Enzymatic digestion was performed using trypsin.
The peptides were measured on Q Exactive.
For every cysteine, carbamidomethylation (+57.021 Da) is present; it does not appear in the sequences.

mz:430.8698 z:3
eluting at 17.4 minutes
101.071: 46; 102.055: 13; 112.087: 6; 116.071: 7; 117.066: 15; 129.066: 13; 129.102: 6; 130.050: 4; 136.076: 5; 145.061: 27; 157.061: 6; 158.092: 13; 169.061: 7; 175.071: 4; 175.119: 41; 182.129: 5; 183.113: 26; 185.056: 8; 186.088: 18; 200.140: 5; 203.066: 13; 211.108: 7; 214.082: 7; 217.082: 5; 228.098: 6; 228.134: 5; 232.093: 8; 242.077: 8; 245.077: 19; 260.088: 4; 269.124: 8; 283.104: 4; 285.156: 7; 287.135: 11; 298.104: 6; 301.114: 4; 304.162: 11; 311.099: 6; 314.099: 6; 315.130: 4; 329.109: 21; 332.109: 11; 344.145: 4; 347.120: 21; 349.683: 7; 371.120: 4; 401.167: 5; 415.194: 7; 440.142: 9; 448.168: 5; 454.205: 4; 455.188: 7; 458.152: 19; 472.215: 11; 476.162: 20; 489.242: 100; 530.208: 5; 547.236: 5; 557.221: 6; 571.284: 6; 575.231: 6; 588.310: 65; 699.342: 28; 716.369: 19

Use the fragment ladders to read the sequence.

From precursor m/z 430.8698 and charge 3+, the neutral mass comes to 1289.588 Da.

y-ion series, C-terminus onward, starting at 19.018 (water plus a proton):
y1 175.119: +156.101 = R
y2 304.162: +129.043 = E
y4 489.242: +185.080 = possibly A + N, or G + Q
y5 588.310: +99.068 = V
y6 716.369: +128.059 = Q
Step from the last y ion to MH+: 574.23 = an open gap

Start at 1.007 (a proton) and follow the b series from the N-terminus:
b2 145.061: +144.054 = possibly G + S
b3 232.093: +87.032 = S
b4 347.120: +115.027 = D
b5 476.162: +129.042 = E
b6 575.231: +99.069 = V

Together the steps give (144.054 Da)SDEVQV(185.080 Da)ER, with each open stretch written as its mass.

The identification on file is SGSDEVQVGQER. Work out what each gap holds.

SG accounts for the 144.054 gap (calc. 144.053).
GQ accounts for the 185.080 gap (calc. 185.080).
Peptide mass: 1289.585 Da (calculated).

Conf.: 99%
Identified fragments:
* 175.119 = y1
* 304.162 = y2
* 489.242 = y4
* 588.310 = y5
* 716.369 = y6
* 145.061 = b2
* 232.093 = b3
* 347.120 = b4
* 476.162 = b5
* 575.231 = b6
* 158.092 = y1-NH3
* 287.135 = y2-NH3
* 415.194 = y3-NH3
* 472.215 = y4-NH3
* 571.284 = y5-NH3
* 699.342 = y6-NH3
* 349.683 = y6-H2O^2+
* 214.082 = b3-H2O
* 329.109 = b4-H2O
* 458.152 = b5-H2O
* 557.221 = b6-H2O
* 117.066 = a2
* 448.168 = a5
* 547.236 = a6
* 175.071 = SD-CO internal
* 185.056 = SD-H2O internal
* 186.088 = GQ internal
* 200.140 = VQ-CO internal
* 203.066 = SD internal
* 217.082 = DE-CO internal
* 228.134 = VQ internal
* 242.077 = GSD-H2O internal
* 245.077 = DE internal
* 260.088 = GSD internal
* 285.156 = QVG internal
* 314.099 = SDE-H2O internal
* 315.130 = GQE internal
* 332.109 = SDE internal
* 344.145 = DEV internal
* 101.071 = imm Q
* 102.055 = imm E
* 112.087 = imm R-NH3